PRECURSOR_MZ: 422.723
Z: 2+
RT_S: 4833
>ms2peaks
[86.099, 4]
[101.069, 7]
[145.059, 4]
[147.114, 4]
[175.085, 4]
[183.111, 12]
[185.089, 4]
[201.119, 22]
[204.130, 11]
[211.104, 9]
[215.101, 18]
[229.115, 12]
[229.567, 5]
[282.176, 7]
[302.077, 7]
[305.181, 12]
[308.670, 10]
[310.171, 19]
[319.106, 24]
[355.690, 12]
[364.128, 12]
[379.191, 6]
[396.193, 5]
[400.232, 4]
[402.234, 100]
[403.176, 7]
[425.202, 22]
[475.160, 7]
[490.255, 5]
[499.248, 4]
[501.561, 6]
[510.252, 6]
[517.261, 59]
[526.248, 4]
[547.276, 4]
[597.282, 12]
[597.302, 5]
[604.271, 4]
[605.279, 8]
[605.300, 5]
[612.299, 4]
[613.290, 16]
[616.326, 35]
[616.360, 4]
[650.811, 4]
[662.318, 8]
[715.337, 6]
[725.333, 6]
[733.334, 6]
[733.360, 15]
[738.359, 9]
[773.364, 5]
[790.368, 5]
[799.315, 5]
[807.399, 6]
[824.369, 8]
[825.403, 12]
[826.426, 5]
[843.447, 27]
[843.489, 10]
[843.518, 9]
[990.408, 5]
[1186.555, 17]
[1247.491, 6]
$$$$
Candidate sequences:
1. EVVDPTK[+57.0215] | 25%
2. anything else | 75%
What each peak is: 305.181 -> y2, 402.234 -> y3, 517.261 -> y4, 616.326 -> y5, 308.670 -> y5^2, 229.115 -> b2, 499.248 -> y4-H2O, 211.104 -> b2-H2O, 310.171 -> b3-H2O, 425.202 -> b4-H2O

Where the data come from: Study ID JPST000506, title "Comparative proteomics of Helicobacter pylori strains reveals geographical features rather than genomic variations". Recorded for this sample: organism: Helicobacter pylori. Cleavage enzyme: trypsin.